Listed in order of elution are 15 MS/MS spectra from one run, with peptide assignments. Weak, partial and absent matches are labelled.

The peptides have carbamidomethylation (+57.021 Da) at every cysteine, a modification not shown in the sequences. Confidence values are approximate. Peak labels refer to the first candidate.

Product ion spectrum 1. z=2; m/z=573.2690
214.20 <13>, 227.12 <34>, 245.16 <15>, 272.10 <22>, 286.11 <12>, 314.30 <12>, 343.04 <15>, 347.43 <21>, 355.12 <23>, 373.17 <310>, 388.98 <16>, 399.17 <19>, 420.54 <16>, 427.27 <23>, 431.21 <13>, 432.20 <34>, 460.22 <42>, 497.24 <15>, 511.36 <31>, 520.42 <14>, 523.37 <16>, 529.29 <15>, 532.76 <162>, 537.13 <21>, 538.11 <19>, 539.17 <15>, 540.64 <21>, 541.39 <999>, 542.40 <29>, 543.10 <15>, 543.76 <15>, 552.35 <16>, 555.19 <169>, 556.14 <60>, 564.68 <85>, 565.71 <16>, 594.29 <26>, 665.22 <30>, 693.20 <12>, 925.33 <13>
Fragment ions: 594.29 -> b5
First choice: RGNHEVM[+15.9949]MR, more likely than not, 70% / RGNHEVMM[+15.9949]R, less likely, 20%

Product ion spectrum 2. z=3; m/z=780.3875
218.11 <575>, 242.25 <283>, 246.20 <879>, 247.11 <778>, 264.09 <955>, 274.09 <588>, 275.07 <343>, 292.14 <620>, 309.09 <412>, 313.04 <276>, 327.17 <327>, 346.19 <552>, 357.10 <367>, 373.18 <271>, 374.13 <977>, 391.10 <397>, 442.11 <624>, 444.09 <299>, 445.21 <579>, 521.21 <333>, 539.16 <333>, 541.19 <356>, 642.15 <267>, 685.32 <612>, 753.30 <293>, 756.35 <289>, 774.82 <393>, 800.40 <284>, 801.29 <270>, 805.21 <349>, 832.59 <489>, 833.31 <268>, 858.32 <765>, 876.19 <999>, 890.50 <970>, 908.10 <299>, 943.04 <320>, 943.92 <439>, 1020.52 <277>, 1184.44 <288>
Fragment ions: 218.11 -> y2 +AK | 346.19 -> y3 +Q | 832.59 -> y15²⁺ | 292.14 -> b2 +QY | 391.10 -> b3 +V | 274.09 -> b2-H2O | 373.18 -> b3-H2O | 444.09 -> b4-H2O | 264.09 -> a2
First choice: QYVAVDGGM[+15.9949]NDNIRPALYQAK, highly likely, 90%
Formula: C101H159N29O33S

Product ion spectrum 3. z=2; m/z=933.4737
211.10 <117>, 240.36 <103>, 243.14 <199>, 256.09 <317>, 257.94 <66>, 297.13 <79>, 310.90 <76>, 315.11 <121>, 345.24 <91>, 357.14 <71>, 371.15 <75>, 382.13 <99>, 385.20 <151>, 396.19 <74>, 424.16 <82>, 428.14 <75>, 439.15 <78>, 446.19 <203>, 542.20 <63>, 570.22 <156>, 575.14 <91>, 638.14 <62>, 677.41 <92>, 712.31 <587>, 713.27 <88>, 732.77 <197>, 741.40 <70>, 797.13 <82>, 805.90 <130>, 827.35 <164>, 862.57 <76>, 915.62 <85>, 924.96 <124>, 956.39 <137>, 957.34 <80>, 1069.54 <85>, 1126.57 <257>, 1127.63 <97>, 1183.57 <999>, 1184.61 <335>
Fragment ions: 345.24 -> y3 +GIR | 446.19 -> y4 +T | 575.14 -> y5 +E | 712.31 -> y6 +H | 827.35 -> y7 +D | 956.39 -> y8 +E | 1069.54 -> y9 +L | 1126.57 -> y10 +G | 1183.57 -> y11 +G | 677.41 -> y13²⁺ +GI | 741.40 -> y14²⁺ +Q | 805.90 -> y15²⁺ +E | 862.57 -> y16²⁺ +I | 256.09 -> b3 +AAI | 385.20 -> b4 +E | 570.22 -> b6 +QG | 428.14 -> y4-H2O | 357.14 -> a4 | 542.20 -> a6 | 713.27 -> y6 M+1 | 957.34 -> y8 M+1 | 1127.63 -> y10 M+1 | 1184.61 -> y11 M+1
First choice: AAIEQGIGGLEDHETGIR, almost certain, 99%
Formula: C78H128N24O29

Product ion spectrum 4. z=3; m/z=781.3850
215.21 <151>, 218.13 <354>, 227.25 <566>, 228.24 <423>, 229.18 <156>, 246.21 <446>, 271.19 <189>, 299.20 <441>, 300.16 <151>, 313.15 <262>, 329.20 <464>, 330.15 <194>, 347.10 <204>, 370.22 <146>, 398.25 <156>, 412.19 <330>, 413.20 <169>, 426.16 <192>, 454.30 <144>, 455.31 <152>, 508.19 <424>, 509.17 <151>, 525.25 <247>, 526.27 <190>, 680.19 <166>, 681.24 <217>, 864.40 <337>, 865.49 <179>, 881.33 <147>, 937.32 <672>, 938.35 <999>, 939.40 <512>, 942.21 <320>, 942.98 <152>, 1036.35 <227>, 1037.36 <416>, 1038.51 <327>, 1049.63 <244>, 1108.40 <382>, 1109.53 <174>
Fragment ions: 246.21 -> y2 +VK | 680.19 -> y6 | 864.40 -> y8 +PS | 942.21 -> y18²⁺ | 347.10 -> b3 +NMT | 299.20 -> y3-H2O | 218.13 -> a2 | 865.49 -> y8 M+1
First choice: NMTLSQMDVATSAKPSDTFAVK, about even, 60%

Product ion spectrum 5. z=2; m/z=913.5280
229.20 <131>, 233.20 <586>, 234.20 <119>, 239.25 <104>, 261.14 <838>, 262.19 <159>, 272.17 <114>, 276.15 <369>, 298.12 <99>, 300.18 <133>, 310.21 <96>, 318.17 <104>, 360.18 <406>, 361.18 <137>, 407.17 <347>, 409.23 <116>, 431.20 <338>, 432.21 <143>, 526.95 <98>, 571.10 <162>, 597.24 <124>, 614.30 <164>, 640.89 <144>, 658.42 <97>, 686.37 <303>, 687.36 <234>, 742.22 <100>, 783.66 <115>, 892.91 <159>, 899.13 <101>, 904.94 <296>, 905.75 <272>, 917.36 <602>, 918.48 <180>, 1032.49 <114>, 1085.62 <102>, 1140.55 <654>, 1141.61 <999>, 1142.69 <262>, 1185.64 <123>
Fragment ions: 614.30 -> y6 | 742.22 -> y7 +Q | 1140.55 -> y11 | 571.10 -> y11²⁺ | 261.14 -> b2 +FL | 360.18 -> b3 +V | 431.20 -> b4 +A | 686.37 -> b6 +VR | 300.18 -> y3-NH3 | 597.24 -> y6-NH3 | 233.20 -> a2 | 658.42 -> a6 | 361.18 -> b3 M+1
First choice: FLVAVRPGLMQPSLAAR, highly likely, 90%
Formula: C83H140N24O20S

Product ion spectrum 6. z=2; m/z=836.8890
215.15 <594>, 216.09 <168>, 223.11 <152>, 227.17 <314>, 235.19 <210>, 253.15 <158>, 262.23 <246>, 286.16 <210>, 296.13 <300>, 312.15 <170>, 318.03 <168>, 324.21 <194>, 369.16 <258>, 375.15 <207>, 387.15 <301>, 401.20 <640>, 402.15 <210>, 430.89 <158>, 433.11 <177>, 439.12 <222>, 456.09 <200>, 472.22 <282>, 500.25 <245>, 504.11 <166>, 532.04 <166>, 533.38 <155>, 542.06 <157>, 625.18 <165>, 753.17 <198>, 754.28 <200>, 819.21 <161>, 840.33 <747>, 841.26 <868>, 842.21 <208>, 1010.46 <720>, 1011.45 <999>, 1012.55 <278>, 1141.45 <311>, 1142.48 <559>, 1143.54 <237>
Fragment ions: 262.23 -> y2 +SR | 375.15 -> y3 +I | 625.18 -> y5 +SY | 753.17 -> y6 +Q | 840.33 -> y7 +S | 1010.46 -> y9 +GI | 1141.45 -> y10 +M | 215.15 -> b2 +DV | 286.16 -> b3 +A | 401.20 -> b4 +D | 532.04 -> b5 +M | 504.11 -> a5 | 402.15 -> b4 M+1
First choice: DVADMMGISQSYISR, almost certain, 99%
Formula: C69H113N19O25S2

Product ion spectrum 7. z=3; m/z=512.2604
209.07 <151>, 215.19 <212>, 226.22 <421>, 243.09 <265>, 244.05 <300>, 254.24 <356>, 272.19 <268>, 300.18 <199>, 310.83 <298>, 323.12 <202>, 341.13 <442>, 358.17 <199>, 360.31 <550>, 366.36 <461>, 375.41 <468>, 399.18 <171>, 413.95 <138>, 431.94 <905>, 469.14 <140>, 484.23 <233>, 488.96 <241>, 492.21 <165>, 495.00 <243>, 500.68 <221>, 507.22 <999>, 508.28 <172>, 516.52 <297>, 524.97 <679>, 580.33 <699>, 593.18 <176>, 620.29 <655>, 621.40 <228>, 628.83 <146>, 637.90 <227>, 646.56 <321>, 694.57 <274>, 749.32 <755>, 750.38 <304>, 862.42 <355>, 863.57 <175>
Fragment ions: 360.31 -> y3 +GKR | 507.22 -> y4 +F | 254.24 -> y4²⁺ | 620.29 -> y5 +I | 310.83 -> y5²⁺ | 749.32 -> y6 +E | 375.41 -> y6²⁺ | 862.42 -> y7 +L | 431.94 -> y7²⁺ | 524.97 -> y8²⁺ +W | 646.56 -> y10²⁺ +DQ | 244.05 -> b2 +EN | 469.14 -> b4-H2O or y11³⁺ | 508.28 -> y4 M+1 | 621.40 -> y5 M+1 | 750.38 -> y6 M+1 | 863.57 -> y7 M+1
First choice: ENDQWLEIFGKR, almost certain, 99%
Formula: C69H103N19O21

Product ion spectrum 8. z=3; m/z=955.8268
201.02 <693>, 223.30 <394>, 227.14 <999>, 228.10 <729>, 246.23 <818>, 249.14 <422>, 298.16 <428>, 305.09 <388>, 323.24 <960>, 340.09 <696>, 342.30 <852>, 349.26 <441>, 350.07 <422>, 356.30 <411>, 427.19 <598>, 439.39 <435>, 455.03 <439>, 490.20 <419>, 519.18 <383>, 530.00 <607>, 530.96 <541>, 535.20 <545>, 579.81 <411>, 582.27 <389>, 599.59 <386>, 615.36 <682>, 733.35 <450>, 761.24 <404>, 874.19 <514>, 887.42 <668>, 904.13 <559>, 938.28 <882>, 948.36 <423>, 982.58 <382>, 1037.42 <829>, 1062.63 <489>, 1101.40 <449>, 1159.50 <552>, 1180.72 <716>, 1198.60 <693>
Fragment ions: 246.23 -> y2 +VK | 490.20 -> y4 +ED | 948.36 -> y8 | 1198.60 -> y10 +HL | 904.13 -> y16²⁺ | 1159.50 -> y22²⁺ | 323.24 -> b3 +KGH | 579.81 -> b12²⁺ | 615.36 -> b13²⁺ +A
First choice: KGHPEPEGAVGVAPEIVHLVETEEDVK, highly likely, 90%
Formula: C126H201N33O43

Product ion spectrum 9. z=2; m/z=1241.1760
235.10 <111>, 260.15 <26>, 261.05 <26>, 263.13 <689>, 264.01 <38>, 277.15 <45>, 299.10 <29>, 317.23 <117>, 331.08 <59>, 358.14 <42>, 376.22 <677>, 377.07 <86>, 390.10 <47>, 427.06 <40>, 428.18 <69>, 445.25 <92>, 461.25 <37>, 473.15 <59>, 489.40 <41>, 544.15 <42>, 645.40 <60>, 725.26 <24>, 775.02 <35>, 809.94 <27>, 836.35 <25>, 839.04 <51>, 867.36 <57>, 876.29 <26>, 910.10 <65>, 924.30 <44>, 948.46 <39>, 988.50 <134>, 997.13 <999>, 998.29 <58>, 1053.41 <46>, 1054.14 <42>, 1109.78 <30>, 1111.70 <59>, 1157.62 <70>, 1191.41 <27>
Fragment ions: 260.15 -> y2 +LK | 317.23 -> y3 +G | 445.25 -> y4 +Q | 645.40 -> y6 +TV | 1157.62 -> y10 | 948.46 -> y16²⁺ | 997.13 -> y17²⁺ +P | 263.13 -> b2 +VY | 376.22 -> b3 +L | 489.40 -> b4 +L | 428.18 -> y4-NH3 | 358.14 -> b3-H2O | 235.10 -> a2 | 461.25 -> a4 | 988.50 -> y17-H2O²⁺ or y17-NH3²⁺ | 377.07 -> b3 M+1
First choice: VYLLPPYTYVDRNEITVQGLK, almost certain, 99%
Formula: C116H181N27O33

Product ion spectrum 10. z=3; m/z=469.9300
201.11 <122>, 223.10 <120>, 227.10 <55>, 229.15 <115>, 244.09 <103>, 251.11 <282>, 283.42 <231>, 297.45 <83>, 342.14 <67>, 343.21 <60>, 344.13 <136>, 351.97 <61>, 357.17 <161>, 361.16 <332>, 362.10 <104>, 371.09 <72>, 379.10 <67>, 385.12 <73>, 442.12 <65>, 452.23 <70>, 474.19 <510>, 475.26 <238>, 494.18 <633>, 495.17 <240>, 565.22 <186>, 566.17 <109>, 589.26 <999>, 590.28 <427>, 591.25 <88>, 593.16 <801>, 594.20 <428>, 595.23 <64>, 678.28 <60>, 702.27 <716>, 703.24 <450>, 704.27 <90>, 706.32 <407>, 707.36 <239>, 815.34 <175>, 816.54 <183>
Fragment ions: 361.16 -> y2 +WR | 474.19 -> y3 +I | 589.26 -> y4 +D | 702.27 -> y5 +L | 351.97 -> y5²⁺ | 815.34 -> y6 +L | 251.11 -> b2 +HL | 379.10 -> b3 +Q | 494.18 -> b4 +D | 593.16 -> b5 +V | 297.45 -> b5²⁺ | 706.32 -> b6 +L | 344.13 -> y2-NH3 | 223.10 -> a2 | 495.17 -> b4 M+1 | 590.28 -> y4 M+1 | 707.36 -> b6 M+1
First choice: HLQDVLLDIWR, almost certain, 99%
Formula: C65H102N18O17

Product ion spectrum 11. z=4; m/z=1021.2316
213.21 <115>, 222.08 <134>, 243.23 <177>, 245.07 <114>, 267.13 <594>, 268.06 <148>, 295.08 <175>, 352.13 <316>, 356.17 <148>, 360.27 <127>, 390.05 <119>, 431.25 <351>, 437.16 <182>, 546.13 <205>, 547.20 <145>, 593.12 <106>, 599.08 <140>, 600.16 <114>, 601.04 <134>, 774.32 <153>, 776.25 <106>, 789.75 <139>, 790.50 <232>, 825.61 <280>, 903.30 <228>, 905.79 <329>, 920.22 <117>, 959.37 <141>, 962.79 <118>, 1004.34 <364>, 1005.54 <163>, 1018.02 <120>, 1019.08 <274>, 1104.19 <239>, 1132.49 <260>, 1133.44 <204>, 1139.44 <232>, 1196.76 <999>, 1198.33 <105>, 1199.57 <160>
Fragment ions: 360.27 -> y3 +GKR | 431.25 -> y4 +A | 546.13 -> y5 +D | 774.32 -> y7 +LD | 903.30 -> y8 +E | 1004.34 -> y9 +T | 1132.49 -> y10 +Q | 825.61 -> y14²⁺ | 905.79 -> y15²⁺ +C | 1139.44 -> y20²⁺ | 962.79 -> y26³⁺ | 295.08 -> b2 +MY | 352.13 -> b3 +G | 920.22 -> b8 | 789.75 -> b14²⁺ | 267.13 -> a2 | 437.16 -> a4 | 1133.44 -> y10 M+1
First choice: MYGLSCHAM[+15.9949]EPNNGINAGILLCEFLQQTELDDAGKR, highly likely, 90%
Formula: C172H273N49O58S4

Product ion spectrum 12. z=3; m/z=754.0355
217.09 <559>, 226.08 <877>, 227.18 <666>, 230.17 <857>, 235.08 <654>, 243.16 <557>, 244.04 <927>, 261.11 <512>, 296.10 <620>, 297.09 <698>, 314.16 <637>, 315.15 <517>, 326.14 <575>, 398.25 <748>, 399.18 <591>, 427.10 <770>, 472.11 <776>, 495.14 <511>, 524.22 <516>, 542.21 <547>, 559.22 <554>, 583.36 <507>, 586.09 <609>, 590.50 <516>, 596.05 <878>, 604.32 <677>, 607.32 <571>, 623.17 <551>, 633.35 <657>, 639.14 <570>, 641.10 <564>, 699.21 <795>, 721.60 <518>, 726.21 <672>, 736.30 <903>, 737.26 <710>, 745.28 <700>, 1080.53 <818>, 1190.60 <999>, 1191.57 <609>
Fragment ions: 604.32 -> y5 | 1190.60 -> y10 | 596.05 -> y10²⁺ | 398.25 -> b3 +NPW | 586.09 -> b5 +MG | 699.21 -> b6 +L | 1191.57 -> y10 M+1
First choice: NPWMGLENQPFDQVASWLK, highly likely, 90%
Formula: C104H150N26O29S

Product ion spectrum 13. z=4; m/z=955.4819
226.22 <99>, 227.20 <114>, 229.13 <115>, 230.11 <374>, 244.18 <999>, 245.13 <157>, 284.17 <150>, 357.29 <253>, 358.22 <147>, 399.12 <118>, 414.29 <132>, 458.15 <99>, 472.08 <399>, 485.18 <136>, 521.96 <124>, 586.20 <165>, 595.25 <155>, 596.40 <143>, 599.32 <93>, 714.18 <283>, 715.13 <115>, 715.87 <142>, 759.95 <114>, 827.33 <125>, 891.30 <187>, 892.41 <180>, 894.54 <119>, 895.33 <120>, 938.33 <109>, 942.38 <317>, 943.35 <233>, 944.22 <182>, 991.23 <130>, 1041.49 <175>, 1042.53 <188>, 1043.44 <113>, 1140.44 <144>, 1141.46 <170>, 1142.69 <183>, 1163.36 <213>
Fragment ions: 244.18 -> y2 +PK | 357.29 -> y3 +I | 891.30 -> y7 | 1141.46 -> y19²⁺ | 230.11 -> b2 +TQ | 458.15 -> b4 +ID | 586.20 -> b5 +Q | 714.18 -> b6 +Q | 827.33 -> b7 +I | 942.38 -> b8 +D | 472.08 -> b8²⁺ | 1041.49 -> b9 +V | 1140.44 -> b10 +V | 715.13 -> b6 M+1 | 943.35 -> b8 M+1
First choice: TQIDQQIDVVPVSDFTQYDHVLDTAVSFNWIPK, highly likely, 90%
Formula: C174H260N42O55

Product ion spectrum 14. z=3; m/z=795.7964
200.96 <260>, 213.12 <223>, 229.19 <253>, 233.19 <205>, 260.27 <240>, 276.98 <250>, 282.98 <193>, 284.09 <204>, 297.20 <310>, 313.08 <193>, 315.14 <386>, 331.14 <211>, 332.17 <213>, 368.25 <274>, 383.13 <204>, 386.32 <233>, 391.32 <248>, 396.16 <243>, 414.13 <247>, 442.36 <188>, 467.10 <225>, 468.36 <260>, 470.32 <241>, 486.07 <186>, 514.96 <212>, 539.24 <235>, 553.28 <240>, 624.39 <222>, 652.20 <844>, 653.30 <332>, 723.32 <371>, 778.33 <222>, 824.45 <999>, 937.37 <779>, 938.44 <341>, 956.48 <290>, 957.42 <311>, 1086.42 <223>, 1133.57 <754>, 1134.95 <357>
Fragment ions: 442.36 -> y4 | 652.20 -> y6 +PI | 723.32 -> y7 +A | 824.45 -> y8 +T | 937.37 -> y9 +L | 1133.57 -> y11 +PV | 624.39 -> y12²⁺ +N | 200.96 -> b2 +EA | 315.14 -> b3 +N | 414.13 -> b4 +V | 396.16 -> b4-H2O | 467.10 -> b5-H2O | 653.30 -> y6 M+1 | 938.44 -> y9 M+1
First choice: EANVALAWVLANPVLTAPIIGPR, highly likely, 90%
Formula: C111H181N29O29

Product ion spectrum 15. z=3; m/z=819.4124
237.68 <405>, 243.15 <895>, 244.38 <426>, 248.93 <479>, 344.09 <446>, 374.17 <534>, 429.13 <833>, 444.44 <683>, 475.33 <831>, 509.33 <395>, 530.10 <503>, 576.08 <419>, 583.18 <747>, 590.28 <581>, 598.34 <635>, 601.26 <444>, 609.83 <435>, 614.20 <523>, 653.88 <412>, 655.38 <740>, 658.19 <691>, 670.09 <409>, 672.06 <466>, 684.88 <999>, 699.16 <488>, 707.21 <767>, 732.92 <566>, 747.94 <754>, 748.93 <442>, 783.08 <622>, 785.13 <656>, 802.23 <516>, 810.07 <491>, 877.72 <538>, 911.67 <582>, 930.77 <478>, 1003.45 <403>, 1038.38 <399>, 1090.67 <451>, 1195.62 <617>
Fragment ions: 658.19 -> y7 | 243.15 -> b2 +EL | 429.13 -> b4 +GE | 601.26 -> b11²⁺ | 785.13 -> b14²⁺ +RLV | 670.09 -> b6 or b12-H2O²⁺
First choice: ELGEQLTGKPM[+15.9949]RLVDDNGAPSGR, about even, 45%

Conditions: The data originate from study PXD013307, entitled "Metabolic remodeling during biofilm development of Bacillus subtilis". The biological source of the sample is Bacillus subtilis subsp. subtilis NCIB 3610 = ATCC 6051 = DSM 10. Sample conditions: strain: NCIB 3610; material: pellicle biofilm cells; time: 32 h. Protein cleavage by trypsin. Fragmented using HCD. Fragments were measured at unit resolution, so match them within 0.5 m/z.